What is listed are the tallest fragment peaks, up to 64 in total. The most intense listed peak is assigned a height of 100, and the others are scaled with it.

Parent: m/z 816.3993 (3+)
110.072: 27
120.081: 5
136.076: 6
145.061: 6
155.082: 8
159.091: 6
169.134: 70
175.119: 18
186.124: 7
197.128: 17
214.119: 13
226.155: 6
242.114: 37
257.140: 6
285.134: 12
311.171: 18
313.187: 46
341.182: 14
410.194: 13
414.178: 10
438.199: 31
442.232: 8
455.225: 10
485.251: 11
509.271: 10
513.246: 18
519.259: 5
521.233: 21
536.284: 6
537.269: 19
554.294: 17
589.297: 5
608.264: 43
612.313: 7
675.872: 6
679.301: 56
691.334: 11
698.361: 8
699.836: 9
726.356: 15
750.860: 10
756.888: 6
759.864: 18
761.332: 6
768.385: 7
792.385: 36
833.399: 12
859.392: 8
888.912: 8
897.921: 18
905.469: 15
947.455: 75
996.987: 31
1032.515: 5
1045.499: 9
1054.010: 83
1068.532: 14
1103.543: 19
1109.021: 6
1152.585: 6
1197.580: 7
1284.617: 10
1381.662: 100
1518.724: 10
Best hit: SGPVNVVEFHPSEYLLASGSSDR, 0.99
PTMs: none
Molecular formula: C107H163N29O37
Precursor error: -0.2 ppm
Backbone bonds with an ion: 18 of 22
Protein's organism: Gallus gallus
Measured neutral mass: 2446.176 Da
Residues whose order the peaks leave open: S1-G2, G19-D22
What each peak is:
ion	m/z
immonium H	110.072
immonium F	120.081
immonium Y	136.076
b(2)	145.061
int(GP)	155.082
int(PV-CO)	169.134
y(1)	175.119
int(PV)	197.128
a(3)	214.119
b(3)	242.114
int(FH-CO)	257.140
int(FH)	285.134
int(PVN)	311.171
a(4)	313.187
b(4)	341.182
int(EFH)	414.178
b(5)-NH3	438.199
int(NVVE)	442.232
b(5)	455.225
int(VEFH)	513.246
y(5)	521.233
b(6)-H2O	536.284
b(6)-NH3	537.269
b(6)	554.294
y(6)	608.264
y(7)	679.301
y(13)²⁺	691.334
y(14)-H2O²⁺	750.860
y(14)²⁺	759.864
y(21)³⁺	768.385
y(8)	792.385
y(15)²⁺	833.399
y(16)-H2O²⁺	888.912
y(16)²⁺	897.921
y(9)	905.469
y(17)²⁺	947.455
y(18)²⁺	996.987
y(19)-NH3²⁺	1045.499
y(19)²⁺	1054.010
y(10)	1068.532
y(20)²⁺	1103.543
y(11)	1197.580
y(12)	1284.617
y(13)	1381.662
y(14)	1518.724

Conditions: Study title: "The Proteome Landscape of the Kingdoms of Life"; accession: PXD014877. Digestion protease: trypsin. Fragmentation by HCD; spectra measured on Q Exactive.